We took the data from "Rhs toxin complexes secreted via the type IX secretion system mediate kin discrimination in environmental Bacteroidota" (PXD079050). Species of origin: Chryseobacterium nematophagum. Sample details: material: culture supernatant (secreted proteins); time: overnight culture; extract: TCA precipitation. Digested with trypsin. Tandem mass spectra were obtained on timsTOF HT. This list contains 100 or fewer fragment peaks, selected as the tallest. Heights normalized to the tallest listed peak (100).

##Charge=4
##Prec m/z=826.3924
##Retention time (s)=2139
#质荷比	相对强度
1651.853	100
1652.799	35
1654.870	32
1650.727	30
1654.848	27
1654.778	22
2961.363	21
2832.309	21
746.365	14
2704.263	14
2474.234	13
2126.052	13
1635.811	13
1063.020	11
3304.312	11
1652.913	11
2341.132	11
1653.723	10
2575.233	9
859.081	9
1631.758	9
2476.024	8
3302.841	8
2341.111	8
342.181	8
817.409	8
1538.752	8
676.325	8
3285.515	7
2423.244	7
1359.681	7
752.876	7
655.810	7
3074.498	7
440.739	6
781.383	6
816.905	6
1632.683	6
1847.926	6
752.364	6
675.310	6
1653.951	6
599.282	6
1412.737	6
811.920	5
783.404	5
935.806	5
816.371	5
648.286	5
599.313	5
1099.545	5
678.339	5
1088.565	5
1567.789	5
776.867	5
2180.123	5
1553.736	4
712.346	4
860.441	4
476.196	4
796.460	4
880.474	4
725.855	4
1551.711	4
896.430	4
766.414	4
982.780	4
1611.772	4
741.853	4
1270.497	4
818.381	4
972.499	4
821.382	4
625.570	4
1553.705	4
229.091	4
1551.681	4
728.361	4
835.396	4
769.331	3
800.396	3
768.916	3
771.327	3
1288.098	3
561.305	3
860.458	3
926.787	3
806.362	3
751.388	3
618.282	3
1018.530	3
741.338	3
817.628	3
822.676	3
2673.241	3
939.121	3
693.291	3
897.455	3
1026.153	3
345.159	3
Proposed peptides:
#1 NNIQEEAYSEPHVTTSPSTEDLLAEEKDR, 0.90
Modified residues: none | Explained intensity: 15% | Bonds covered: 11 of 28 | Protein: Protein GrpE (grpE, A0A3M7L9C8) | Position in protein: 17-45 | Precursor neutral mass: 3301.540 Da
Fragment assignments: {"b2": 229.091, "b3": 342.181, "b5": 599.282, "y5": 676.325, "y22^3": 835.396, "y23^3": 859.081, "y7": 860.441, "y16^2": 896.430, "y19^2": 1063.020, "y9": 1088.565, "y23^2": 1288.098, "y21": 2341.111, "y23": 2575.233, "y24": 2704.263, "y26": 2961.363, "y27": 3074.498}